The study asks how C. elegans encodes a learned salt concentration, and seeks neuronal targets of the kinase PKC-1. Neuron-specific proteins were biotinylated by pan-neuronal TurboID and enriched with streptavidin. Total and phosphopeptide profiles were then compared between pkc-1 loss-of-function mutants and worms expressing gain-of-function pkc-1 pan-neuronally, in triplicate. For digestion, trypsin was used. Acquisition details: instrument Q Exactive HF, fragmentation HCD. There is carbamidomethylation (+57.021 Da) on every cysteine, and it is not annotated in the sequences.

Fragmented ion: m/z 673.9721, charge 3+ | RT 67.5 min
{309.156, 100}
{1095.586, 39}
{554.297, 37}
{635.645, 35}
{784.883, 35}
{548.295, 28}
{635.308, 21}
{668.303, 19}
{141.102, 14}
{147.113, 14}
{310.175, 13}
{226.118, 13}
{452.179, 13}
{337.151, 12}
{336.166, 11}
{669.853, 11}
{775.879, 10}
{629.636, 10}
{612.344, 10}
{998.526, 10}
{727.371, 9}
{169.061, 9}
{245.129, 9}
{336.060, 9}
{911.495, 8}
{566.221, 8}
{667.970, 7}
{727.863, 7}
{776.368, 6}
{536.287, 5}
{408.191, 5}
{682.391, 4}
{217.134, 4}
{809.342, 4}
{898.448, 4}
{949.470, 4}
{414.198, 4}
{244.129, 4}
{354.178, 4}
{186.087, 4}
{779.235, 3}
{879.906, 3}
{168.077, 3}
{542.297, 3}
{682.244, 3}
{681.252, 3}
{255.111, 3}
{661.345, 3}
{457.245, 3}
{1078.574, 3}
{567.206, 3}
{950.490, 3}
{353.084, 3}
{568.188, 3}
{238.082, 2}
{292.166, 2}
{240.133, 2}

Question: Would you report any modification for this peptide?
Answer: Yes (phosphorylation on S3).

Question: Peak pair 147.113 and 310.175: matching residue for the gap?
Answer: Difference 163.062, in line with tyrosine (Y) (residue mass 163.063).

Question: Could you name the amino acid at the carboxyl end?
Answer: Lysine, i.e. K.

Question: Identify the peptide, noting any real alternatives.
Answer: QGS[+79.9663]VDDDKPSTQKPFYK
How sure: near certain

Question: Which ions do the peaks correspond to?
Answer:
  1095.59 y9+
  554.30 y4+
  784.88 y13++
  548.30 y9++
  668.30 parent-NH3+++
  147.11 y1+
  310.18 y2+
  669.85 y11++
  775.88 y13-H2O++
  612.34 y10++
  998.53 y8+
  727.37 y12++
  169.06 b2-NH3+
  245.13 int. PF
  336.06 b3-NH3+
  911.50 y7+
  667.97 parent-H2O+++
  776.37 y13-NH3++
  536.29 y4-H2O+
  408.19 int. PFY
  682.39 y5+
  217.13 int. PF-CO
  414.20 int. PSTQ
  244.13 int. DK
  354.18 b4-H3PO4+
  186.09 b2+
  779.24 b7-H2O+
  168.08 b2-H2O+
  542.30 int. PSTQK
  255.11 b3-H3PO4+
  661.35 y11-NH3++
  457.25 y3+
  353.08 b3+
  292.17 y2-H2O+

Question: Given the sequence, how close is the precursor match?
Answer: By calculation the m/z is 673.9735, which means an error of -2.1 ppm.